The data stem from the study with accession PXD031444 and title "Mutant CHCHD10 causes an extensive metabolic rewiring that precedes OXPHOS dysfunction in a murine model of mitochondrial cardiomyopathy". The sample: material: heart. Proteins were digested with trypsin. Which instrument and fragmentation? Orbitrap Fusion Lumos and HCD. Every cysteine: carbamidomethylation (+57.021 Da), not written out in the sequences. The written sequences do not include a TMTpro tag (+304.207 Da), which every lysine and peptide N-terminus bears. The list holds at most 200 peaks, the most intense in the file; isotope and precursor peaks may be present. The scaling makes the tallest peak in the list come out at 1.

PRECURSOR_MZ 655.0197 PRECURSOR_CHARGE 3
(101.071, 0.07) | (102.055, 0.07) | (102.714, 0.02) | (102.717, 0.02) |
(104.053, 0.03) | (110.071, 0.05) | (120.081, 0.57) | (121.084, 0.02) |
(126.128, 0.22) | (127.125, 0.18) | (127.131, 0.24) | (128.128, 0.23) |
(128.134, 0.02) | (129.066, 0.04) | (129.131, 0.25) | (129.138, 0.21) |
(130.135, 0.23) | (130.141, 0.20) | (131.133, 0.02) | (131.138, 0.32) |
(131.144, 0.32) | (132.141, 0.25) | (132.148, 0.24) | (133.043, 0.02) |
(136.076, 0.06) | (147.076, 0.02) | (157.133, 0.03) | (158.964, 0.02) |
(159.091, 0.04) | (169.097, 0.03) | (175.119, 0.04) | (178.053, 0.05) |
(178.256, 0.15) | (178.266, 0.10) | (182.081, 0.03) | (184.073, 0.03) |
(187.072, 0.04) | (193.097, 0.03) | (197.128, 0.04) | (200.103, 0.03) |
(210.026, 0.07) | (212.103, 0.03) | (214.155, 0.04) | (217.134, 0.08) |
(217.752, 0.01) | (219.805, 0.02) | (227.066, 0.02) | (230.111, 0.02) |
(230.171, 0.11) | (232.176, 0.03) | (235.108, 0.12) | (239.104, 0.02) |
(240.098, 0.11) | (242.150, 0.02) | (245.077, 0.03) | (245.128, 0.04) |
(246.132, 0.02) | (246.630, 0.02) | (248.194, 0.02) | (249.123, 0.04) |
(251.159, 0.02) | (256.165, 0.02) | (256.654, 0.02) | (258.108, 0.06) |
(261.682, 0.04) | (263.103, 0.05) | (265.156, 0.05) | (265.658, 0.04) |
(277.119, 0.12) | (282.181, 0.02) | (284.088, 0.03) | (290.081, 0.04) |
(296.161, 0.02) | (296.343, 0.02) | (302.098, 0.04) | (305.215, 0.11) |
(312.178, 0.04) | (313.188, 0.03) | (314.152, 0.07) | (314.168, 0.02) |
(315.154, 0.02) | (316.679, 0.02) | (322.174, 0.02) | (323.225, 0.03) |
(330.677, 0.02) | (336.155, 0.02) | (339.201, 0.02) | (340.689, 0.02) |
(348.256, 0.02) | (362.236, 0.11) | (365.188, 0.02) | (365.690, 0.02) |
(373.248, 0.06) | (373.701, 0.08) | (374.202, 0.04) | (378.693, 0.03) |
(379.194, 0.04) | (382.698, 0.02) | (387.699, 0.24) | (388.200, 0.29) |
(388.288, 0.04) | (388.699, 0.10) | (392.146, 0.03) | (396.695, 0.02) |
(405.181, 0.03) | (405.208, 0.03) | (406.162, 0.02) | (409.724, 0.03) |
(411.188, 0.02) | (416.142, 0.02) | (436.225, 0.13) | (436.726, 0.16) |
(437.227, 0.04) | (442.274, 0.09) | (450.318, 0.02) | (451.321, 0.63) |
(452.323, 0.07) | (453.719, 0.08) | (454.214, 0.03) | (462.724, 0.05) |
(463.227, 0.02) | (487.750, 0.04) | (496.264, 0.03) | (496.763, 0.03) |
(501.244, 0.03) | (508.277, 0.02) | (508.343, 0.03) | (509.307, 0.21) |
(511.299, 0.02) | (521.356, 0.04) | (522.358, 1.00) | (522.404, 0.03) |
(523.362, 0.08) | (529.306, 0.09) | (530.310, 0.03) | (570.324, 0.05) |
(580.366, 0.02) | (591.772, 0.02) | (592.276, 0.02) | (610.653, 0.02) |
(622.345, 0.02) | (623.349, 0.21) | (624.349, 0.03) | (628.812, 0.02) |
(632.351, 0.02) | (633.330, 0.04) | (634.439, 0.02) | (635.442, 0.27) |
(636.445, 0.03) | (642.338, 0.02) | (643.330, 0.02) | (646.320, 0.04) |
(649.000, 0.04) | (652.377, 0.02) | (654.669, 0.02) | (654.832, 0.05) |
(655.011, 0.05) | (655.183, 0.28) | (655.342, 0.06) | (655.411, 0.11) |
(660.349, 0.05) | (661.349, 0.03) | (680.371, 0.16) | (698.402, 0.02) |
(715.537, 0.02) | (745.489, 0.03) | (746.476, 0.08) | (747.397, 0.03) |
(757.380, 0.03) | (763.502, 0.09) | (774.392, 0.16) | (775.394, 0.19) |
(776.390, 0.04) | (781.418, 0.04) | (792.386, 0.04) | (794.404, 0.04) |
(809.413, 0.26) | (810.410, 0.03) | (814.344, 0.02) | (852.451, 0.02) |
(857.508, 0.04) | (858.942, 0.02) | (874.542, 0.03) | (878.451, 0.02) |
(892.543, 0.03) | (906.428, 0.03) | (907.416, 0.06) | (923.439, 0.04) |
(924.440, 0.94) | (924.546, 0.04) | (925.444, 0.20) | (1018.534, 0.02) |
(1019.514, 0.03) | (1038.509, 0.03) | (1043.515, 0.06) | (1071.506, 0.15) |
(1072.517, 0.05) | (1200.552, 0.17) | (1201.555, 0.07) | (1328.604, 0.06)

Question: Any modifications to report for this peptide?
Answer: No modifications to list.

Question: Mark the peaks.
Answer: y1 +K at 451.321; y2 +A at 522.358; y2^2+ at 261.682; y3 +L at 635.442; y4 +Q at 763.502; y5 +E at 892.543; b1 +G at 362.236; b2 +F at 509.307; b3 +N at 623.349; b4 +G at 680.371; b5 +E at 809.413; b6 +D at 924.440; b7 +F at 1071.506; b8 +E at 1200.552; b9 +Q at 1328.604; y4-18 at 745.489; y4-17 at 746.476; b5-17 at 792.386; b6-18 at 906.428; b6-17 at 907.416; a4 at 652.377; a5 at 781.418; a7 at 1043.515; internal GE at 187.072; internal QL-28 at 214.155; internal ED-18 at 227.066; internal DF-28 at 235.108; internal EQ-18 at 240.098; internal QL at 242.150; internal ED at 245.077; internal FE-28 at 249.123; internal EQ at 258.108; internal DF at 263.103; internal FE at 277.119; internal GED-18 at 284.088; internal GED at 302.098; internal QLA at 313.188; internal EDF at 392.146; internal NGED at 416.142; Imm-Q at 101.071; Imm-E at 102.055; Imm-F at 120.081; tag ion at 305.215; tag reporter at 126.128; tag reporter at 127.125; tag reporter at 127.131; tag reporter at 128.128; tag reporter at 128.134; tag reporter at 129.131; tag reporter at 129.138; tag reporter at 130.135; tag reporter at 130.141; tag reporter at 131.133; tag reporter at 131.138; tag reporter at 131.144; tag reporter at 132.141; tag reporter at 132.148; Imm-F isotope at 121.084; y1 isotope at 452.323; y2 isotope at 523.362; b3 isotope at 624.349; y3 isotope at 636.445; b5 isotope at 810.410; b6 isotope at 925.444; b7 isotope at 1072.517; b8 isotope at 1201.555

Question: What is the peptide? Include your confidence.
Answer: GFNGEDFEQLAK 0.99

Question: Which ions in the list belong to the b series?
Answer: b1, b2, b3, b4, b5, b6, b7, b8 and b9.

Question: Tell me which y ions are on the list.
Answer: y1, y2, y3, y4 and y5.

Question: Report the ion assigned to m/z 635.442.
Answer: At m/z 635.442 the ion is y3, which denotes the last 3 residues (LAK), charge 1+.